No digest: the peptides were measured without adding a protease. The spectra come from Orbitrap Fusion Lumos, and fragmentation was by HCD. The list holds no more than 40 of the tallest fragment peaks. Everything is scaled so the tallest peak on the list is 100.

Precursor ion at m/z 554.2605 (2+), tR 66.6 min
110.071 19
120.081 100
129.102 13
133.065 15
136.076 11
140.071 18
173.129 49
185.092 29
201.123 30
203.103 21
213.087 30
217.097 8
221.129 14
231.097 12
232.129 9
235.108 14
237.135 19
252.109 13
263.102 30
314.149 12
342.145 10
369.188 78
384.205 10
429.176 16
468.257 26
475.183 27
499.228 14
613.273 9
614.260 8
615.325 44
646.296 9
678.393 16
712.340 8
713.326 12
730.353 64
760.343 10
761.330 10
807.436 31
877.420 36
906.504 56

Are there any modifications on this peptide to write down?
No reportable modification.

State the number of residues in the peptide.
A total of 9 residues.

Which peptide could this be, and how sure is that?
ETFDFVHNV
Posterior probability: 0.99

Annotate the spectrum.
232.129 -> y2, 369.188 -> y3, 468.257 -> y4, 615.325 -> y5, 730.353 -> y6, 877.420 -> y7, 231.097 -> b2, 712.340 -> y6-H2O, 713.326 -> y6-NH3, 213.087 -> b2-H2O, 475.183 -> b4-H2O, 203.103 -> a2, 235.108 -> int. FD-CO, 237.135 -> int. VH, 252.109 -> int. HN, 263.102 -> int. FD, 384.205 -> int. FVH, 499.228 -> int. DFVH, 110.071 -> imm. H, 120.081 -> imm. F